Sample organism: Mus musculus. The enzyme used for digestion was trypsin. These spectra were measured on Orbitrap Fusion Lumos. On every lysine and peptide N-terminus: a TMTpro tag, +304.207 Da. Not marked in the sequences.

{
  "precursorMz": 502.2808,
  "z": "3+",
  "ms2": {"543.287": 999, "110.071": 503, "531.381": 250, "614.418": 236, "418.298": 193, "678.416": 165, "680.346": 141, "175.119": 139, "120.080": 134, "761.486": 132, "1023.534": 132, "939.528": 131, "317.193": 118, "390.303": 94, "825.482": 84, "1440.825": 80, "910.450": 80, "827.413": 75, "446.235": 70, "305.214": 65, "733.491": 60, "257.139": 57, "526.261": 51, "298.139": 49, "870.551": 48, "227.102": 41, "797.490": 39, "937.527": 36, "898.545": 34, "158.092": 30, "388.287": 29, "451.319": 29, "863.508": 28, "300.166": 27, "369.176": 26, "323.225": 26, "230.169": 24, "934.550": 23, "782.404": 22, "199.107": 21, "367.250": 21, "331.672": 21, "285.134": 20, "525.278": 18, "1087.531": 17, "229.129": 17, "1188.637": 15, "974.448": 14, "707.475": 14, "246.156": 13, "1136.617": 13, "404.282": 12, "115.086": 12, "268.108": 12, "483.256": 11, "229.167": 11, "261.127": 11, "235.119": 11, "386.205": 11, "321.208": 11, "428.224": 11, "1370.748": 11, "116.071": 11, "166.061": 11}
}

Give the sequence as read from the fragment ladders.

Precursor m/z 502.2808 at 3+ works out to 1503.821 Da neutral mass.

y series from the C-terminal end, starting value H2O + H+ (19.018):
y1 175.119: +156.101 = R
y2 246.156: +71.037 = A
y3 317.193: +71.037 = A
y4 446.235: +129.042 = E
y5 543.287: +97.052 = P
y6 680.346: +137.059 = H
y7 827.413: +147.067 = F
y8 974.448: +147.035 = M(+15.99)
y9 1087.531: +113.083 = L/I
Interval from the last y ion to the full peptide (MH+): 417.30 = L/I with the terminal +304.21

With a proton (1.007) as the starting point, the b ladder from the N-terminus reads:
b1 418.298: +417.291 = L/I with the terminal +304.21
b2 531.381: +113.083 = L/I
b3 678.416: +147.035 = M(+15.99)
b4 825.482: +147.066 = F
b ion 1188.637: +363.155 = a gap of unknown composition
Taking water and the last b ion from MH+ leaves 298.18 = a gap of unknown composition

The matched sequence, ILM(ox)FHPEAAR, has a theoretical mass of 1503.819 Da. Note that the steps do not separate L from I.

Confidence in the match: high
Peak labels: 110.071 is H immonium, 120.080 is F immonium, 158.092 is y1-NH3, 175.119 is y1, 199.107 is int PE-CO, 227.102 is int PE, 229.129 is y2-NH3, 235.119 is int HP, 246.156 is y2, 257.139 is int FH-CO, 261.127 is int LM(ox), 285.134 is int FH, 298.139 is int PEA, 300.166 is y3-NH3, 305.214 is intact tag, 317.193 is y3, 331.672 is y6-H2O(2+), 369.176 is int PEAA, 390.303 is a1, 418.298 is b1, 428.224 is y4-H2O, 446.235 is y4, 525.278 is y5-H2O, 526.261 is y5-NH3, 531.381 is b2, 543.287 is y5, 614.418 is b3-CH4SO, 678.416 is b3, 680.346 is y6, 761.486 is b4-CH4SO, 797.490 is a4, 825.482 is b4, 827.413 is y7, 898.545 is b5-CH4SO, 910.450 is y8-CH4SO, 974.448 is y8, 1023.534 is y9-CH4SO, 1087.531 is y9, 1188.637 is b7